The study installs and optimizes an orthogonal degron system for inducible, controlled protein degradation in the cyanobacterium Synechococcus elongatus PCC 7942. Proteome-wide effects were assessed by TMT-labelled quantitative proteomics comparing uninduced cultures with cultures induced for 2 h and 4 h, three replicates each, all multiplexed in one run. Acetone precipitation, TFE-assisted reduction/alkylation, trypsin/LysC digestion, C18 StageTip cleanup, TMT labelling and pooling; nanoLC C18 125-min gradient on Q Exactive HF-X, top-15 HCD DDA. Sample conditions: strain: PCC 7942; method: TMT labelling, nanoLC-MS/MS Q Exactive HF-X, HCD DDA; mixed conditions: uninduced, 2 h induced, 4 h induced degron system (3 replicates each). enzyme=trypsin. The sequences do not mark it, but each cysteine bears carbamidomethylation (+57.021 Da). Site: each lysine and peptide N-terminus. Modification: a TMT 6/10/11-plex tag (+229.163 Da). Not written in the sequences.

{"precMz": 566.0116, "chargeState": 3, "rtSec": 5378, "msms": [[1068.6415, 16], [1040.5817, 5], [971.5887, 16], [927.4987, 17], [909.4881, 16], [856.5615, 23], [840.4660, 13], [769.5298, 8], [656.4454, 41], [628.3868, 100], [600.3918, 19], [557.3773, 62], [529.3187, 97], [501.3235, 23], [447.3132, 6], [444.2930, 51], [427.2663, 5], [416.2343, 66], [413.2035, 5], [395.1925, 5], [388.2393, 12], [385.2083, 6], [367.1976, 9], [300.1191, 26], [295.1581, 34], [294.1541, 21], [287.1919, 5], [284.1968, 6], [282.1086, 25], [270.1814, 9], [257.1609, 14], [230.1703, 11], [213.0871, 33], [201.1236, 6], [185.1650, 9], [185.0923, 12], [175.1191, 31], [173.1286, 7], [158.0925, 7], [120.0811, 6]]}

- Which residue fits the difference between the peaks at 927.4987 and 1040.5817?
  The gap amounts to 113.0830; the matching residue is leucine or isoleucine (L/I) at residue mass 113.0841.

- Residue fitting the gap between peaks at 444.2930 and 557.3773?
  A residue mass of 113.0841, that of leucine or isoleucine (L/I), matches the observed gap of 113.0843.

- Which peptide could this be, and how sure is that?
  GELVPDSLVLGLVR (confidence 99%)

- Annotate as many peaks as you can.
  175.1191: y1, 444.2930: y4, 557.3773: y5, 656.4454: y6, 769.5298: y7, 856.5615: y8, 971.5887: y9, 1068.6415: y10, 287.1919: b1, 416.2343: b2, 529.3187: b3, 628.3868: b4, 840.4660: b6, 927.4987: b7, 1040.5817: b8, 158.0925: y1-17, 257.1609: y2-17, 427.2663: y4-17, 909.4881: b7-18, 388.2393: a2, 501.3235: a3, 600.3918: a4, 173.1286: internal-SL-28, 185.0923: internal-PD-28, 201.1236: internal-SL, 213.0871: internal-PD, 270.1814: internal-VLG, 282.1086: internal-PDS-18, 284.1968: internal-LGL, 300.1191: internal-PDS, 413.2035: internal-PDSL, 230.1703: tag ion